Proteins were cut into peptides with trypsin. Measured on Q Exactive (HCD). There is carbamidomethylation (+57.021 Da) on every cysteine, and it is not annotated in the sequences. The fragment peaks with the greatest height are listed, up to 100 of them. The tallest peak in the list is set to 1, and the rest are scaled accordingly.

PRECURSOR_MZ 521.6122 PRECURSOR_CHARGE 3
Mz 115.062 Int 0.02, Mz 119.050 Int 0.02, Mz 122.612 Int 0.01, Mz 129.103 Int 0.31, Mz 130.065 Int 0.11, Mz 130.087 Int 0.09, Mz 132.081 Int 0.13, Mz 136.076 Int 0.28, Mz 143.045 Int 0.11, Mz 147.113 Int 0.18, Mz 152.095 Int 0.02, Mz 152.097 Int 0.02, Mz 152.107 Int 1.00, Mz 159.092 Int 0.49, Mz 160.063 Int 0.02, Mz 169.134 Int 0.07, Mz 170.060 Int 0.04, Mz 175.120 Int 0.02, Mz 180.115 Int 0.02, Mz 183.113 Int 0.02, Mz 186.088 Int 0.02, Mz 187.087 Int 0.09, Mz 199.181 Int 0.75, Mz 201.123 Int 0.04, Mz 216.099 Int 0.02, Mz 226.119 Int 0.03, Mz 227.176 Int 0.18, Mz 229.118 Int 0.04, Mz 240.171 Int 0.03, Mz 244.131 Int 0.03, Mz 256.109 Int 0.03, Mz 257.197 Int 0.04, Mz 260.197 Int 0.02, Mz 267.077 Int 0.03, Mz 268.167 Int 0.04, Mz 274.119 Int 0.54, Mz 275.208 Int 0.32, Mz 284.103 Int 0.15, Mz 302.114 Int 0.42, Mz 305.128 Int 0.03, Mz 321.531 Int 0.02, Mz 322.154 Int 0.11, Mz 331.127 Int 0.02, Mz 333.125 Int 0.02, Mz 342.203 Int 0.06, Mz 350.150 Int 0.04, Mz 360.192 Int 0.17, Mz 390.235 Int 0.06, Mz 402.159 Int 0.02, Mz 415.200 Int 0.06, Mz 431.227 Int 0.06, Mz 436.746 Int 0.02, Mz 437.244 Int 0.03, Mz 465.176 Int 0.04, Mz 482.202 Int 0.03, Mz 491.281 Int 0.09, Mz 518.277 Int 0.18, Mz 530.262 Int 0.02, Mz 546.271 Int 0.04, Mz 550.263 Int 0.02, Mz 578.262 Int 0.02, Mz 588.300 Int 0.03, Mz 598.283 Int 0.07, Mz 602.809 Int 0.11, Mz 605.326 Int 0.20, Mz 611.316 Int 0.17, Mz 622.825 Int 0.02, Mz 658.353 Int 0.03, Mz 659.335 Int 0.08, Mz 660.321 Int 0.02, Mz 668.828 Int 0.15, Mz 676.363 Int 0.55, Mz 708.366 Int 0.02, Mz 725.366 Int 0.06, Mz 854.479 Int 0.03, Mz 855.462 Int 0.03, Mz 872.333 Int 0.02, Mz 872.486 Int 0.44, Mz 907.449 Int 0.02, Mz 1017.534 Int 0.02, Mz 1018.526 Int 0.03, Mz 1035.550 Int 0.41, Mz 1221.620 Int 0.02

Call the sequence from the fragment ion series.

The precursor's neutral mass is 1561.815 Da, given m/z 521.6122 and charge 3+.

We read the y series from the C-terminus, starting from water plus a proton (19.018):
y1 147.113: +128.095 = K
y2 275.208: +128.095 = K
y3 390.235: +115.027 = D
y4 491.281: +101.046 = T
y5 605.326: +114.045 = N
y6 676.363: +71.037 = A
y 872.486: +196.123 = a gap, perhaps P + V
y 1035.550: +163.064 = Y
y 1221.620: +186.070 = W
Last y ion to MH+: 341.20 = an unassigned stretch

Take a proton (1.007) as the start and read the b series from the N-terminus:
b2 227.176: +226.169 = maybe L/I + L/I
b3 342.203: +115.027 = D

Putting the steps together: [226.169]DWY[196.123]ANTDKK. This is not a full sequence.

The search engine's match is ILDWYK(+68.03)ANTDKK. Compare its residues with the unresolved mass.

IL accounts for the 226.169 gap (calc. 226.168).
K(+68.03) accounts for the 196.123 gap (calc. 196.121).
Peptide mass: 1561.814 Da (calculated).

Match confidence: 0.99
Peaks accounted for: y_1 = 147.113; y_2 = 275.208; y_3 = 390.235; y_4 = 491.281; y_5 = 605.326; y_6 = 676.363; y_7 = 872.486; y_7^2 = 436.746; y_8 = 1035.550; y_8^2 = 518.277; y_9 = 1221.620; y_9^2 = 611.316; y_10^2 = 668.828; y_11^2 = 725.366; b_2 = 227.176; b_3 = 342.203; y_1-18 = 129.103; y_1-17 = 130.087; y_2-18 = 257.197; y_5-17 = 588.300; y_6-18 = 658.353; y_6-17 = 659.335; y_7-18 = 854.479; y_7-17 = 855.462; y_8-18 = 1017.534; y_8-17 = 1018.526; y_9-17^2 = 602.809; y_10-17^2 = 660.321; a_2 = 199.181; internal-AN = 186.088; internal-LD-28 = 201.123; internal-NT = 216.099; internal-LD = 229.118; internal-K(+68.03)A-28 = 240.171; internal-DK = 244.131; internal-K(+68.03)A = 268.167; internal-DW-28 = 274.119; internal-DW = 302.114; internal-WY-28 = 322.154; internal-NTD = 331.127; internal-WY = 350.150; internal-YK(+68.03) = 360.192; internal-ANTD = 402.159; internal-LDW = 415.200; internal-YK(+68.03)A = 431.227; internal-DWY = 465.176; internal-WYK(+68.03) = 546.271; internal-LDWY = 578.262; immonium Y = 136.076; immonium W = 159.092; y_7^2 iso1 = 437.244